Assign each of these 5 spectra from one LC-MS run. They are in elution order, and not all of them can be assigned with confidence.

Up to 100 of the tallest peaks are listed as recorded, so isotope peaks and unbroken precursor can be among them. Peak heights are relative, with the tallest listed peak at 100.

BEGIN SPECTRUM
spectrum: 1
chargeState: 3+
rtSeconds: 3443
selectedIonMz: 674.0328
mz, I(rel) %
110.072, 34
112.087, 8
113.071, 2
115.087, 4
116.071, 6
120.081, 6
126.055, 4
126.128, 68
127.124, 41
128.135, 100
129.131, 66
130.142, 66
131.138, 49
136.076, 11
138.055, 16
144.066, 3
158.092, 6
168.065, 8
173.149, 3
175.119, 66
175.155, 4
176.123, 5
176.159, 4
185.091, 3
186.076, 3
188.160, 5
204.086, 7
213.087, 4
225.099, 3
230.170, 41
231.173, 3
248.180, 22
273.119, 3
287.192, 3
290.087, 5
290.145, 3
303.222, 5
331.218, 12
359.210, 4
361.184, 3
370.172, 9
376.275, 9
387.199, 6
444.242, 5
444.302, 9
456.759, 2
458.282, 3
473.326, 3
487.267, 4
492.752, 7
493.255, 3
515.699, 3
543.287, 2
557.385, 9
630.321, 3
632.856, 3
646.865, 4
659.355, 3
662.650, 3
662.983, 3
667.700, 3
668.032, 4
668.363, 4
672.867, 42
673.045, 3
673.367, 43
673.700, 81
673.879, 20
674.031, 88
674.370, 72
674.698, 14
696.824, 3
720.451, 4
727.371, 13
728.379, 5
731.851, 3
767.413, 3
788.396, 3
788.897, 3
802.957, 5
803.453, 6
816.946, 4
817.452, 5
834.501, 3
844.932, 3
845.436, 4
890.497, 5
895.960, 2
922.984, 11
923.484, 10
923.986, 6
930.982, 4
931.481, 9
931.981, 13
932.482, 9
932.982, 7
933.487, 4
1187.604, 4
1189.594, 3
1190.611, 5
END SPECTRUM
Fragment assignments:
112.09,immonium R-NH3
126.13,reporter
127.12,reporter
128.14,reporter
129.13,reporter
130.14,reporter
131.14,reporter
136.08,immonium Y
158.09,y1-NH3
175.12,y1
176.12,y1 isotope
230.17,cleaved tag
231.17,cleaved tag isotope
273.12,y2-NH3
290.15,y2
303.22,a1
331.22,b1
370.17,y3-NH3
387.20,y3
444.30,b2
543.29,y5
557.39,b3
630.32,y6
674.03,precursor(3+)
674.37,precursor(3+) isotope
720.45,b4
727.37,y7
728.38,y7 isotope
788.90,y14(2+)
817.45,b13(2+)
845.44,y15(2+)
Sequence: (+229.16)-TIIYGSSRWPSGVPDR
Confidence: 0.75
Competing matches: anything else 0.25
Precursor neutral mass: 2019.077 Da

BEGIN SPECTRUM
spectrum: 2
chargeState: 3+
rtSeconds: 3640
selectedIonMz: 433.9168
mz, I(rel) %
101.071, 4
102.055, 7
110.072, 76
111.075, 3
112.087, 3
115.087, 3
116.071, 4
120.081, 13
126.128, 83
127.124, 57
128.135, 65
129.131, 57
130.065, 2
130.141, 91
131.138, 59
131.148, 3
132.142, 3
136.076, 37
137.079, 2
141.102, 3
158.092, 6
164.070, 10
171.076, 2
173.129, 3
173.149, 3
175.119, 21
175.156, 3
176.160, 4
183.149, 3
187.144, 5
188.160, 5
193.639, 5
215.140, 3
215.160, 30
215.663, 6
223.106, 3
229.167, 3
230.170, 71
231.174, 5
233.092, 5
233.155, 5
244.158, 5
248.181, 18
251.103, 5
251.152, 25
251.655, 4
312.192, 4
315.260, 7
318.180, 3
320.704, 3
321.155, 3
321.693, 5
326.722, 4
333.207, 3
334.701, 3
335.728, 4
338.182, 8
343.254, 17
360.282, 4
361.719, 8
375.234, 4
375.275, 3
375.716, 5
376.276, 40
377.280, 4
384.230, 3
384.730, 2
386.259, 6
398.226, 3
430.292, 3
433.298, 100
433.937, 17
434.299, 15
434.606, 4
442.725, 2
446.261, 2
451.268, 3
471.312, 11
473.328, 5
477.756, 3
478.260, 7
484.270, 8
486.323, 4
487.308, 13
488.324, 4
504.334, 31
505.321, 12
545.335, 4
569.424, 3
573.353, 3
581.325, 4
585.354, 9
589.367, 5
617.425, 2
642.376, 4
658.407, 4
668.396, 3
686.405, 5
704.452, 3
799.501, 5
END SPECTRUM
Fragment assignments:
101.07,immonium Q
102.06,immonium E
110.07,immonium H
111.08,immonium H isotope
126.13,reporter
127.12,reporter
128.14,reporter
129.13,reporter
130.14,reporter
131.14,reporter
131.15,reporter
132.14,reporter isotope
230.17,cleaved tag
231.17,cleaved tag isotope
244.16,y2-H2O(2+)
315.26,a1
321.69,y3(2+)
343.25,b1
376.28,y1
377.28,y1 isotope
471.31,b2
487.31,y2-H2O
505.32,y2
642.38,y3
Sequence: (+229.16)-LQDAHEK(+229.16) via the M+1 peak
Confidence: 0.85
Competing matches: anything else 0.15
Elemental formula: C51[13C]8H97N13[15N]2O17
Calculated mass: 1297.7396 Da
Precursor neutral mass: 1298.729 Da (M+1 peak)

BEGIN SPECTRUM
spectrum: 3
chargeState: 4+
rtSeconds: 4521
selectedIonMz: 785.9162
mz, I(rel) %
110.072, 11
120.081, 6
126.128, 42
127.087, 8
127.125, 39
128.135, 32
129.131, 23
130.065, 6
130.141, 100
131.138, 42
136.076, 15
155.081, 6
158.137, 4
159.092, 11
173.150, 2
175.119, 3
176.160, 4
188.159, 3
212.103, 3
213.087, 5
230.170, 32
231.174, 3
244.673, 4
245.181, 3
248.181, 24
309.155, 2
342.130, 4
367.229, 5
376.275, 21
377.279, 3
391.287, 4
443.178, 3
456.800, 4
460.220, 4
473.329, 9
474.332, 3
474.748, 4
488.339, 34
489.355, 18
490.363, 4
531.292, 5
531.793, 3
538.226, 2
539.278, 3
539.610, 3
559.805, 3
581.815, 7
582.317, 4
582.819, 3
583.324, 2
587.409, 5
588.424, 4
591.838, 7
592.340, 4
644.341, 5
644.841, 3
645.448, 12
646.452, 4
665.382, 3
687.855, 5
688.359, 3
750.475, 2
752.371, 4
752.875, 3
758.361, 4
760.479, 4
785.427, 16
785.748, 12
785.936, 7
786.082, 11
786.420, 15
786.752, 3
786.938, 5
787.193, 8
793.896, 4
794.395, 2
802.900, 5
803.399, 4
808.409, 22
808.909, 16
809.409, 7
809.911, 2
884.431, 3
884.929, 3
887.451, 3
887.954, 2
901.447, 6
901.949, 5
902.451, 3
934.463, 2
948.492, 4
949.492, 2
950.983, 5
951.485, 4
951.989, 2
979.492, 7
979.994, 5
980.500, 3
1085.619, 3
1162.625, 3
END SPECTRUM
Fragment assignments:
110.07,immonium H
120.08,immonium F
126.13,reporter
127.13,reporter
128.14,reporter
129.13,reporter
130.14,reporter
131.14,reporter
159.09,immonium W
230.17,cleaved tag
231.17,cleaved tag isotope
245.18,y2(2+)
309.16,int PPN
367.23,b1
376.28,y1
377.28,y1 isotope
489.36,y2
490.36,y2 isotope
538.23,int PPNNN(+0.98)
539.28,b10(3+)
539.61,b10(3+) isotope
588.42,y3
591.84,y9(2+)
592.34,y9(2+) isotope
644.34,b7(2+)
644.84,b7(2+) isotope
645.45,y4
646.45,y4 isotope
758.36,b4
760.48,y5
808.41,b10(2+)
808.91,b10(2+) isotope
809.41,b10(2+) 2nd isotope
809.91,b10(2+) 3rd isotope
884.43,b20(3+)
901.45,b11(2+)
901.95,b11(2+) isotope
902.45,b11(2+) 2nd isotope
950.98,b12(2+)
951.49,b12(2+) isotope
951.99,b12(2+) 2nd isotope
979.49,b13(2+)
979.99,b13(2+) isotope
980.50,b13(2+) 2nd isotope
1085.62,y8
Sequence: (+229.16)-HFEDGK(+229.16)DVNDWVGPPNNN(+0.98)GVIK(+229.16) via the M+1 peak
Confidence: 0.90
Elemental formula: C132[13C]12H218N33[15N]3O42
Calculated mass: 3138.6343 Da
Precursor neutral mass: 3139.636 Da (M+1 peak)

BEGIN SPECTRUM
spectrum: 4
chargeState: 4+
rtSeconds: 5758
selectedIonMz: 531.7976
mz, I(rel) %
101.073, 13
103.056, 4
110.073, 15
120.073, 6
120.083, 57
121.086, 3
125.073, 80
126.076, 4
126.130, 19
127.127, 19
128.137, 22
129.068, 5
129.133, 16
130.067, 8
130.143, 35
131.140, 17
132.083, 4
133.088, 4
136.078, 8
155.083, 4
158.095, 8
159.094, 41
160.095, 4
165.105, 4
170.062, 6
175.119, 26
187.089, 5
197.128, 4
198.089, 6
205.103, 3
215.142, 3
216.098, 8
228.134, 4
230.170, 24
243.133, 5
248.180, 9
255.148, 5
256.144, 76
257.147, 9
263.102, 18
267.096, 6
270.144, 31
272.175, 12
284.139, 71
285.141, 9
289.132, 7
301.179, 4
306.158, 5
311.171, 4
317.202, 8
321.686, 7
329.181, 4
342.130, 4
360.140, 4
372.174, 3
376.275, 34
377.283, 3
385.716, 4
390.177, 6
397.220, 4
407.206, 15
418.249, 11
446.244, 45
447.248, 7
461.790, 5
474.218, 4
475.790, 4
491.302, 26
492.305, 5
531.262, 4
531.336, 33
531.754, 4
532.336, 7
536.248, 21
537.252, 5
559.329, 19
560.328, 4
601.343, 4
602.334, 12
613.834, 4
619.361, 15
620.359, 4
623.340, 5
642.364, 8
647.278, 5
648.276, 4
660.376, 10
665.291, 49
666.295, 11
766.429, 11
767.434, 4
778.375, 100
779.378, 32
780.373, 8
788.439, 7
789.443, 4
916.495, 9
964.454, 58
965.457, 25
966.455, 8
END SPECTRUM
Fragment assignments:
120.08,immonium F
121.09,immonium F isotope
126.13,reporter
127.13,reporter
128.14,reporter
129.13,reporter
130.14,reporter
131.14,reporter
230.17,cleaved tag
301.18,y3-H2O(2+)
311.17,int LNT-H2O
317.20,b1
329.18,int LNT
376.28,y1
418.25,a2
446.24,b2
447.25,b2 isotope
491.30,y2
492.31,y2 isotope
559.33,b3
560.33,b3 isotope
602.33,y3-NH3
619.36,y3
620.36,y3 isotope
642.36,b4-H2O
660.38,b4
766.43,y4
767.43,y4 isotope
788.44,b5
789.44,b5 isotope
916.50,b6
Sequence: (+229.16)-SELTQQLNTLFQDK(+229.16) via the M+1 peak
Confidence: 0.60
Competing matches: (+229.16)-SELTQQLN(+0.98)TLFQDK(+229.16) 0.35
Deamidation and a 13C precursor both add about 1 Da.
Precursor neutral mass: 2123.161 Da (M+1 peak)

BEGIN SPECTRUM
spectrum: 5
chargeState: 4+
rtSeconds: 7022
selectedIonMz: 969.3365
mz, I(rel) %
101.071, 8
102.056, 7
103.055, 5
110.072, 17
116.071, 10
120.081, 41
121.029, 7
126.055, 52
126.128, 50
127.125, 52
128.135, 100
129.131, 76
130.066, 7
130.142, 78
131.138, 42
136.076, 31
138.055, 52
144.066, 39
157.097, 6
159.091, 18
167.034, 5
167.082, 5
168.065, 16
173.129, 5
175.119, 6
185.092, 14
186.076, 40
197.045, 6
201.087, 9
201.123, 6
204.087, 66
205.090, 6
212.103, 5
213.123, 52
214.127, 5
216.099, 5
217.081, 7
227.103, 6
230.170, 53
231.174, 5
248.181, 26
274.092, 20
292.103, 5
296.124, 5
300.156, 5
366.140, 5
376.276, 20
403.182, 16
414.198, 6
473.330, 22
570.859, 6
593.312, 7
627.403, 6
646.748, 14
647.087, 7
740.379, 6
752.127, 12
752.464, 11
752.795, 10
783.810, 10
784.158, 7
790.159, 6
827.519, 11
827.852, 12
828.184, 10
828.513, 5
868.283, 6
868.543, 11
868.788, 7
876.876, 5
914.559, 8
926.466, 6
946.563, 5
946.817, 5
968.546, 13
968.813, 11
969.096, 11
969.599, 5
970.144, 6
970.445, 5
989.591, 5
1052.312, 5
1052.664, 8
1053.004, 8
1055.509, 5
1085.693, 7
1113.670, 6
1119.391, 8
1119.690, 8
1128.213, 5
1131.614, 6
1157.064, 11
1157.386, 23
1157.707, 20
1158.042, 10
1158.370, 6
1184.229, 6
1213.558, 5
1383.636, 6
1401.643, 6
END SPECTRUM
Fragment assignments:
101.07,immonium Q
102.06,immonium E
120.08,immonium F
126.13,reporter
127.13,reporter
128.14,reporter
129.13,reporter
130.14,reporter
131.14,reporter
201.09,y2-H2O
230.17,cleaved tag
231.17,cleaved tag isotope
403.18,y4
570.86,b8(2+)
627.40,b9(2+)
646.75,b13(3+)
647.09,b13(3+) isotope
752.13,b16(3+)
752.46,b16(3+) isotope
752.80,b16(3+) 2nd isotope
827.52,b18(3+)
827.85,b18(3+) isotope
828.18,b18(3+) 2nd isotope
828.51,b18(3+) 3rd isotope
1052.31,b22(3+)
1052.66,b7-NH3
1131.61,y9
1157.06,b25(3+)
1184.23,b17(2+)
Sequence: (+229.16)-VNRPFLIAIVLK(+229.16)DTQSIIFLGK(+229.16)VTNPSEA via the M+3 peak
Confidence: 0.55
Competing matches: anything else 0.45
Precursor neutral mass: 3873.317 Da (M+3 peak)

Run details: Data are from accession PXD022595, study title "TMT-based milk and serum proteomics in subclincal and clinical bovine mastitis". Organism(s): Bos taurus. BCA protein assay; 35 µg protein reduced (DTT), alkylated (IAA), acetone-precipitated, trypsin-digested; TMT sixplex labelling with pooled internal standard; DDA LC-MS/MS on Q Exactive. Recorded for this sample: material: serum. The proteins were cleaved with trypsin. The instrument used was Q Exactive.